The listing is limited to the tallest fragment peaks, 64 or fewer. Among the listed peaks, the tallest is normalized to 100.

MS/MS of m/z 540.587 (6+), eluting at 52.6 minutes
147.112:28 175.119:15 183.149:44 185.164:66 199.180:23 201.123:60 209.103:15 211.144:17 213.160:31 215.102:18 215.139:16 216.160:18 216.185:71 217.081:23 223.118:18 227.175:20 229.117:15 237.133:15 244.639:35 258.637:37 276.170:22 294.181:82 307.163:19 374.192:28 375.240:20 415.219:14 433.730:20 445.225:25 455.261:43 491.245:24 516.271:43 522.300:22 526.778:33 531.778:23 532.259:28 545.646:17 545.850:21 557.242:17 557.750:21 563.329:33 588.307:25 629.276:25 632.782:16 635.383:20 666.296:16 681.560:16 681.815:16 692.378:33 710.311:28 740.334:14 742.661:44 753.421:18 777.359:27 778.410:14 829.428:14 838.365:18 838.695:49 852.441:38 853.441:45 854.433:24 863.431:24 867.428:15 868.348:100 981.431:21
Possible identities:
1. VHHAAPLSEAPHDDAHGNFQYDHEAFLGR	0.90
Elemental formula: C143H200N44O44; Explained intensity: 26%; Backbone bonds with an ion: 13 of 28; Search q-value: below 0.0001; Protein's organism: Bos taurus; Observed mass: 3237.478 Da
Ions assigned:
175.12: y1
223.12: b4++
237.13: b2
258.64: b5++
307.16: b6++
374.19: b3
415.22: y7++
445.23: b4
516.27: b5
563.33: y5
692.38: y6
710.31: y18+++
740.33: y12-NH3++
742.66: y19+++
777.36: y13++
829.43: y7
838.37: y22+++
838.70: y22+++ M+1

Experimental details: Sample source (organism): Bos taurus. Sample details: material: testes parenchyma. Proteins were digested with trypsin. Which instrument and fragmentation? Q Exactive and HCD.